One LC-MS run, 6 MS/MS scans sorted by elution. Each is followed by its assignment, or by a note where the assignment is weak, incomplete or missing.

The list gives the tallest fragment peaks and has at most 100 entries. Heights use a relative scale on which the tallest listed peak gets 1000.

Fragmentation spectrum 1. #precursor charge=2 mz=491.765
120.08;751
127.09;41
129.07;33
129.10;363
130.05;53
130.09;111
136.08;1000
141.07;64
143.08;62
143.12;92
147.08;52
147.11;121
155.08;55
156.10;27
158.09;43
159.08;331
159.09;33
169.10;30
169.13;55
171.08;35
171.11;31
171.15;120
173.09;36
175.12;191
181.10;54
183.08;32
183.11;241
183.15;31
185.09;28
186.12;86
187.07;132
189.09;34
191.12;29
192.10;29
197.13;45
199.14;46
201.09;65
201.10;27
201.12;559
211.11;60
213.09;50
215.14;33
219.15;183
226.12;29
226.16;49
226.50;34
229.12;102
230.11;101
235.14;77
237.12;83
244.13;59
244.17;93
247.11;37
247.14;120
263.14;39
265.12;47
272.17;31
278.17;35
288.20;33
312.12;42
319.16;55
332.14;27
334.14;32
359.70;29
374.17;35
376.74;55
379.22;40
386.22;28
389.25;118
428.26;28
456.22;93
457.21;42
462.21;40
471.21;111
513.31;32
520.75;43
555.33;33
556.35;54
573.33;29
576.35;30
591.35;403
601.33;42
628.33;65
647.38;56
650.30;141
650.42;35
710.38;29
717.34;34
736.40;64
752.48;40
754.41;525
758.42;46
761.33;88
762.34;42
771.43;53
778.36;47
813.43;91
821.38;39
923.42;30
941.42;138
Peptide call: EVYTTTIR
Conf.: 75%
Other possibilities: none of these - 25%
Explained peaks: 136.08 -> imm. Y; 158.09 -> y1-NH3; 175.12 -> y1; 201.12 -> a2; 211.11 -> b2-H2O; 229.12 -> b2; 288.20 -> y2; 374.17 -> b3-H2O; 389.25 -> y3; 573.33 -> y5-H2O; 591.35 -> y5; 736.40 -> y6-H2O; 754.41 -> y6

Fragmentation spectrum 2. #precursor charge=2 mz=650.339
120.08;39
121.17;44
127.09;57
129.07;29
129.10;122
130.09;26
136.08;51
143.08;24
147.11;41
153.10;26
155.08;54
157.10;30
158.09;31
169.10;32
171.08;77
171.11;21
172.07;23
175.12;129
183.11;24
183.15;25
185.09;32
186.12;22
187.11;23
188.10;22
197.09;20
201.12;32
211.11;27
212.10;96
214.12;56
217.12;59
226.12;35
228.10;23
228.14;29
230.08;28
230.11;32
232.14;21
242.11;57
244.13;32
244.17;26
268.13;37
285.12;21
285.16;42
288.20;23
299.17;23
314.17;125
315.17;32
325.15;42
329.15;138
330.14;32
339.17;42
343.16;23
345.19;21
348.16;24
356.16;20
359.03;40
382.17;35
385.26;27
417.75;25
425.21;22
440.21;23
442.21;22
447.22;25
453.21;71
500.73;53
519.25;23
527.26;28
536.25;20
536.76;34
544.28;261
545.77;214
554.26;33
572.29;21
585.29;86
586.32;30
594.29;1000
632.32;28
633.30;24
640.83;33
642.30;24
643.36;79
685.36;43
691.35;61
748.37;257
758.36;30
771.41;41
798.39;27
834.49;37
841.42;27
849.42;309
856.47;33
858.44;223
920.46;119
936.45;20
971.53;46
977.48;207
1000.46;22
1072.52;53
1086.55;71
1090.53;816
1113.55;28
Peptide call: VNDISQGSNPIR
Conf.: 90%
Explained peaks: 158.09 -> y1-NH3; 175.12 -> y1; 186.12 -> a2; 197.09 -> b2-NH3; 214.12 -> b2; 288.20 -> y2; 329.15 -> b3; 385.26 -> y3; 643.36 -> y6; 771.41 -> y7; 841.42 -> y8-NH3; 858.44 -> y8; 971.53 -> y9; 1086.55 -> y10

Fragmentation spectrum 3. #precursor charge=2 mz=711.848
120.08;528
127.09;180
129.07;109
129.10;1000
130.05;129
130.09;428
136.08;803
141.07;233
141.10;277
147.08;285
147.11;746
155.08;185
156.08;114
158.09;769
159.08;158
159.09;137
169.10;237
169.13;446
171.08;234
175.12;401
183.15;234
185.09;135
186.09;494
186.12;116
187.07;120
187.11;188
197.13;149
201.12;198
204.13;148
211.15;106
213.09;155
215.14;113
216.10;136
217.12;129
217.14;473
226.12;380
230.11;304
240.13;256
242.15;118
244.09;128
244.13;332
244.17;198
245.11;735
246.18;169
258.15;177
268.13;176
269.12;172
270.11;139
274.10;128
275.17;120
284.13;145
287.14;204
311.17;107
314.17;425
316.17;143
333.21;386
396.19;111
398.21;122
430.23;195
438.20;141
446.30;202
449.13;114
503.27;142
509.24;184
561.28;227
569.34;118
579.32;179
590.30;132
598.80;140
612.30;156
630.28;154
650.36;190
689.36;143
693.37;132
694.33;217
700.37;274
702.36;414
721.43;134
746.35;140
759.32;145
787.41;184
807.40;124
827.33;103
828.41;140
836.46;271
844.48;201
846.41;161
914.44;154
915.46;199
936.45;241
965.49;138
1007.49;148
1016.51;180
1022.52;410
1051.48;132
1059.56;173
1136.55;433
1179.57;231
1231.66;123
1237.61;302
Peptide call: NATNGEDQFLSVK
Conf.: 99%
Explained peaks: 120.08 -> imm. F; 129.10 -> y1-H2O; 130.09 -> y1-NH3; 147.11 -> y1; 158.09 -> a2; 186.09 -> b2; 246.18 -> y2; 269.12 -> b3-H2O; 270.11 -> b3-NH3; 287.14 -> b3; 333.21 -> y3; 446.30 -> y4; 721.43 -> y6; 836.46 -> y7; 965.49 -> y8; 1022.52 -> y9; 1136.55 -> y10; 1237.61 -> y11

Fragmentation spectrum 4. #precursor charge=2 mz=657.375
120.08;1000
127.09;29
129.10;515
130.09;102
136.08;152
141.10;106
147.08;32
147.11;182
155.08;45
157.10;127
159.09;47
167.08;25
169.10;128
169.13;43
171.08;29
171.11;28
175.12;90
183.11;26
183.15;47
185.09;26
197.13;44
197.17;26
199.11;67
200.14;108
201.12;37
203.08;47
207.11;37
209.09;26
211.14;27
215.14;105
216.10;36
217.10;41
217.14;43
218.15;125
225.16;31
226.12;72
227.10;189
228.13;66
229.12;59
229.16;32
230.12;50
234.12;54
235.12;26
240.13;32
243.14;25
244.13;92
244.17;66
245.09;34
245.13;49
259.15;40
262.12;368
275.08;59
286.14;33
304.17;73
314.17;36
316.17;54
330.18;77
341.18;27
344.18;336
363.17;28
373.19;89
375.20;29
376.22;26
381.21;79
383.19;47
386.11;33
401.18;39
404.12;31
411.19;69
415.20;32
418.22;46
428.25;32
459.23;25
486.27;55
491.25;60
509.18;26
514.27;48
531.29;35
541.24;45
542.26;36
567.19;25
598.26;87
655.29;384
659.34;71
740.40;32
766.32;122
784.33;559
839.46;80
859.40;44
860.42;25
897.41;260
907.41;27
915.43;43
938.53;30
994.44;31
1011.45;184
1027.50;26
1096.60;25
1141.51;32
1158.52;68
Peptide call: (ac)-AIREDLVVSAAK
Conf.: 45%
Other possibilities: none of these - 55%
Explained peaks: 129.10 -> y1-H2O; 130.09 -> y1-NH3; 147.11 -> y1; 200.14 -> y2-H2O; 201.12 -> y2-NH3; 218.15 -> y2; 376.22 -> y4; 740.40 -> b6; 839.46 -> b7; 938.53 -> b8; 1096.60 -> b10

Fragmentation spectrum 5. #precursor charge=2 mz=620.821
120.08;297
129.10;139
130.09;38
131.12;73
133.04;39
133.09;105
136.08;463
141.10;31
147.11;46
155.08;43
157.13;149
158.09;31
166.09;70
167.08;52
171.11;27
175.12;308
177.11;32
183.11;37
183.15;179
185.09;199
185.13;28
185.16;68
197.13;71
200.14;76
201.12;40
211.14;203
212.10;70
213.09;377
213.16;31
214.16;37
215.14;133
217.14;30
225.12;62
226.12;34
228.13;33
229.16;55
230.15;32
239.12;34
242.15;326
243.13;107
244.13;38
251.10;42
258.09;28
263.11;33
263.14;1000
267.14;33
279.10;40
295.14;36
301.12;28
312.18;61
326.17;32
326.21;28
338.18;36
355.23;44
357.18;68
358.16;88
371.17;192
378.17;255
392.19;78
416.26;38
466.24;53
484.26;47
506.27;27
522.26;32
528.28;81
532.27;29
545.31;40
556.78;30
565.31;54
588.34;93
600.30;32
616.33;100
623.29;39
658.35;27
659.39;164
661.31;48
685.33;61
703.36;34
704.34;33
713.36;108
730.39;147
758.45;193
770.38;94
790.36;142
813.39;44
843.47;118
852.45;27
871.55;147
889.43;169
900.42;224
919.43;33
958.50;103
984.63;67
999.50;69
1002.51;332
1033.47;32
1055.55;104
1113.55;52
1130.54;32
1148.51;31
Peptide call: AGLVSQYAFER
Conf.: 95%
Explained peaks: 120.08 -> imm. F; 136.08 -> imm. Y; 158.09 -> y1-NH3; 175.12 -> y1; 214.16 -> a3; 242.15 -> b3; 522.26 -> y4; 556.78 -> y9 2+; 685.33 -> y5; 813.39 -> y6; 900.42 -> y7; 999.50 -> y8

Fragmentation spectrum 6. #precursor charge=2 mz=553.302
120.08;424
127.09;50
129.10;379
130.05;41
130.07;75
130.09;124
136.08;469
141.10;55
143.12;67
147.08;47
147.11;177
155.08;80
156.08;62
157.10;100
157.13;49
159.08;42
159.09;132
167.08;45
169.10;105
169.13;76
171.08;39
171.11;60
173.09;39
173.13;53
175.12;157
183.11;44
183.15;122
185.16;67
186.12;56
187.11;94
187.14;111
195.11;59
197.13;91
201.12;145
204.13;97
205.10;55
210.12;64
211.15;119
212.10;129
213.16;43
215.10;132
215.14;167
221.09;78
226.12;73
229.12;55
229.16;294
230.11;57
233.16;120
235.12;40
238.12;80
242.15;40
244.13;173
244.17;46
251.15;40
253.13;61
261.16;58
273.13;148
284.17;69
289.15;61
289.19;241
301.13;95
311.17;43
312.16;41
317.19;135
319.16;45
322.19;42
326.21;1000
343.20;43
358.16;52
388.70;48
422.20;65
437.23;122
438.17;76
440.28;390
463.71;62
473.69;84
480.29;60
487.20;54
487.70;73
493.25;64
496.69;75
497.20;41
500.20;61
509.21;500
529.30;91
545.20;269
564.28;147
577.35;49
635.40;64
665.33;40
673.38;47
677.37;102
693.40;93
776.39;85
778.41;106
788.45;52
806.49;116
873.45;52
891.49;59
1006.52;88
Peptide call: VDLTLAASMGK
Conf.: 90%
Explained peaks: 129.10 -> y1-H2O; 130.09 -> y1-NH3; 147.11 -> y1; 186.12 -> y2-H2O; 187.11 -> a2; 204.13 -> y2; 215.10 -> b2; 238.12 -> y5-H2O 2+; 422.20 -> y4; 493.25 -> y5; 564.28 -> y6; 677.37 -> y7; 778.41 -> y8; 891.49 -> y9; 1006.52 -> y10

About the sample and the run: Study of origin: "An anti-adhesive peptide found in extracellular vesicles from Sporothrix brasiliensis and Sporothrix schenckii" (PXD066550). Origin (species): Sporothrix sp. The digesting enzyme was trypsin. Fragmentation by HCD; spectra measured on Orbitrap Exploris 480.